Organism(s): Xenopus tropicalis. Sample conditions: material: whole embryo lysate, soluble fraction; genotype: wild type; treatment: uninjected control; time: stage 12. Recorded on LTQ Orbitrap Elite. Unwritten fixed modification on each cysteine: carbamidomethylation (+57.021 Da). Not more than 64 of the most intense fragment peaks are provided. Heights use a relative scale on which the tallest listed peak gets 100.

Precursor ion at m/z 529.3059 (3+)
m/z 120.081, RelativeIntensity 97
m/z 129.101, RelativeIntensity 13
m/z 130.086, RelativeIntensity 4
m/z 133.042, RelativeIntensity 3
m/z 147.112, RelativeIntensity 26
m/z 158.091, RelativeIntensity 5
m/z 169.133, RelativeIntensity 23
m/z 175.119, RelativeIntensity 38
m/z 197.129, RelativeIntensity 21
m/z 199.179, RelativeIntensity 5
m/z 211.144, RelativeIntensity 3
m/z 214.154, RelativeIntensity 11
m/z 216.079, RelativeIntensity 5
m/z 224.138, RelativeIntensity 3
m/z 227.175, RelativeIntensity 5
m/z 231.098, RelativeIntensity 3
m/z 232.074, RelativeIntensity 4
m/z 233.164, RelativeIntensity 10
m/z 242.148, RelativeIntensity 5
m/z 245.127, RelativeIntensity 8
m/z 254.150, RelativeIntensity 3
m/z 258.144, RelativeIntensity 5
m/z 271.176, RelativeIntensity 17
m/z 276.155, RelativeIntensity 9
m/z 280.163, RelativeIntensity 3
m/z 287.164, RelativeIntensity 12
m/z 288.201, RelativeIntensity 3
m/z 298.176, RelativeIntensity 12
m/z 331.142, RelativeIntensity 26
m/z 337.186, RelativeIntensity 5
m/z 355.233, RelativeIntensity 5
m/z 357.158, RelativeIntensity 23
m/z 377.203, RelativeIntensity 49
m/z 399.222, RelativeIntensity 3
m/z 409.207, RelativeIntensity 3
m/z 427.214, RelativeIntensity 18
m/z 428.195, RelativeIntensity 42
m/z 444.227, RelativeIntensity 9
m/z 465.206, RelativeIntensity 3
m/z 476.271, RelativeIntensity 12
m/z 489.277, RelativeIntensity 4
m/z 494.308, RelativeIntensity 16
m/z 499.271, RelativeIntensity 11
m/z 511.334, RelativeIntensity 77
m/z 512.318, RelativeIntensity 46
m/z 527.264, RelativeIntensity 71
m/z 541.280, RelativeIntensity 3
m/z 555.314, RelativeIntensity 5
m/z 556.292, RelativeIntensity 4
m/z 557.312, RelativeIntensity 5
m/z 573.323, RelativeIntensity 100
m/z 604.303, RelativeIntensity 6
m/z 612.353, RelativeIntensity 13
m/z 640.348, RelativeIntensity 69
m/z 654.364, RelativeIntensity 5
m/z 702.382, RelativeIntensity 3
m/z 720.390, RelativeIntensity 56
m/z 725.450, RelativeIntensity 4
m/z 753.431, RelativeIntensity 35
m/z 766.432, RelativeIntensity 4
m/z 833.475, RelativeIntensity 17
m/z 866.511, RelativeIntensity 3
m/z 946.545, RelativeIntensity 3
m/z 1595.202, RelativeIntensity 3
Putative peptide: PVCAVLLLFPVTEK
Match probability: 99%
Modifications: only the fixed ones; Chemical formula: C75H124N16O19S; Theoretical neutral mass: 1584.8949 Da; Intensity explained: 73%; Observed mass: 1584.896 Da
Fragment annotation: immonium F = 120.081, y1-H2O = 129.101, y1-NH3 = 130.086, immonium C(cam) = 133.042, y1 = 147.112, a2 = 169.133, b2 = 197.129, internal-LL-CO = 199.179, internal-LL = 227.175, internal-TE = 231.098, internal-CA = 232.074, internal-FP = 245.127, y2-H2O = 258.144, y2 = 276.155, internal-PVT-H2O = 280.163, y5²⁺ = 287.164, internal-PVT = 298.176, internal-VCA = 331.142, b3 = 357.158, y3 = 377.203, internal-PVTE = 427.214, b4 = 428.195, internal-CAVL = 444.227, y4 = 476.271, a5 = 499.271, b5 = 527.264, y5-H2O = 555.314, y5-NH3 = 556.292, y5 = 573.323, a6 = 612.353, b6 = 640.348, y6-H2O = 702.382, y6 = 720.390, b7 = 753.431, y7 = 833.475, b8 = 866.511